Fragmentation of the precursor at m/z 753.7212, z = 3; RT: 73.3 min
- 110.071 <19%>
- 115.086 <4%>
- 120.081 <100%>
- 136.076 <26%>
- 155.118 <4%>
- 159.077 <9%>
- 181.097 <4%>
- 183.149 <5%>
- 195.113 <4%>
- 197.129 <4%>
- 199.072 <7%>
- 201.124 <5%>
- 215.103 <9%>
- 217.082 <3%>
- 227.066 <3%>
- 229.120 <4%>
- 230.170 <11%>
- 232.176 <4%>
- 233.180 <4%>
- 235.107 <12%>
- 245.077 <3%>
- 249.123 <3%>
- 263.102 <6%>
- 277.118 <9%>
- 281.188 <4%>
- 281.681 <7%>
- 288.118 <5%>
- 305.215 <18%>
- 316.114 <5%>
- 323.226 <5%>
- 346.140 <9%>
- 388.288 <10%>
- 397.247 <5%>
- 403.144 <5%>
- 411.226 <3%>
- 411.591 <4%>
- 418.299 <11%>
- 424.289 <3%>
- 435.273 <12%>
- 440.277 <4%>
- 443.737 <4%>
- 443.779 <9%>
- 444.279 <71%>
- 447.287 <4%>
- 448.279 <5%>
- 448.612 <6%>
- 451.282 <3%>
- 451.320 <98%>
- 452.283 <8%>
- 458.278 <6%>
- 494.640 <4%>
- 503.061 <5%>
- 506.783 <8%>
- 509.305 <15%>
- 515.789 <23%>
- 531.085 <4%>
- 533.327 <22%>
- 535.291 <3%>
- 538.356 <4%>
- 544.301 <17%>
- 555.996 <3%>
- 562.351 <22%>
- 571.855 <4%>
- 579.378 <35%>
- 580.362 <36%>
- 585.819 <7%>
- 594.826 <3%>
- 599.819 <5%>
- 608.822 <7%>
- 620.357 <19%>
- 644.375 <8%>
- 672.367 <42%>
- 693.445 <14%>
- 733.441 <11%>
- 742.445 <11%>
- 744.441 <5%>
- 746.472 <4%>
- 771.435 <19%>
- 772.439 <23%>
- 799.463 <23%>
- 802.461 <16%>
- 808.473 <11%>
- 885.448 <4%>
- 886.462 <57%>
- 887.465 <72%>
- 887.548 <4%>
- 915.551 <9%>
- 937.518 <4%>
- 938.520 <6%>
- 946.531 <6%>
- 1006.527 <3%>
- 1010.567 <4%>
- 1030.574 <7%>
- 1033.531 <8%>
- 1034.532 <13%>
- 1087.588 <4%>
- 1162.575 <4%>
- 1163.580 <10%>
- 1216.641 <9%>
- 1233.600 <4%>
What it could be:
1. (+304.21)-IDSLS(+79.97)LNGEFGYQK(+304.21) (prob. 0.99)
Theoretical neutral mass: 2258.1481 Da; Intensity explained: 35%; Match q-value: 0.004; From protein: Sorting nexin-29 (SNX29, Q8TEQ0); Protein positions: 326-339; Organism: Homo sapiens; Precursor neutral mass: 2258.142 Da; Stretches of unproven order: S5-E9
Marked peaks: imm. F at 120.081 | imm. Y at 136.076 | y2-NH3^2 at 281.681 | tag ion at 305.215 | b1 at 418.299 | y1 at 451.320 | b2 at 533.327 | y2-NH3 at 562.351 | y2 at 579.378 | b3 at 620.357 | b4 at 733.441 | y3 at 742.445 | y4 at 799.463 | b5-H3PO4 at 802.461 | b6-H3PO4 at 915.551 | y5 at 946.531
Probably mixed in: (+304.21)-FGYVDFESAEDLEK(+304.21) (3+), giving b2 at 509.305 | y2 at 580.362 | b3 at 672.367 | y3 at 693.445 | b4 at 771.435 | y4 at 808.473 | b5 at 886.462 | y5 at 937.518 | b6 at 1033.531 | b7 at 1162.575

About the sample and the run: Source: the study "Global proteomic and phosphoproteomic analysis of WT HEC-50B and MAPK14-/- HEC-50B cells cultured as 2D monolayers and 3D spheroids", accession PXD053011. Organism of origin: Homo sapiens. CSK lysis, reduction/alkylation, LysC/trypsin digestion, TMTpro 16plex labelling, pooling, high pH reversed-phase fractionation, Fe-NTA phosphopeptide enrichment; nanoLC on Aurora C18, 100 min gradient, Orbitrap Exploris 480 turboTMTpro, HCD. Recorded for this sample: strain: HEC-50B; material: cells; time: 12 days culture; extract: phosphopeptides (Fe-NTA enrichment); mixed conditions: wild type and MAPK14 knockout, 2D monolayer and 3D spheroid; fraction: 4. Proteolysis was carried out with trypsin. The instrument was Orbitrap Exploris 480, and the fragmentation method was HCD.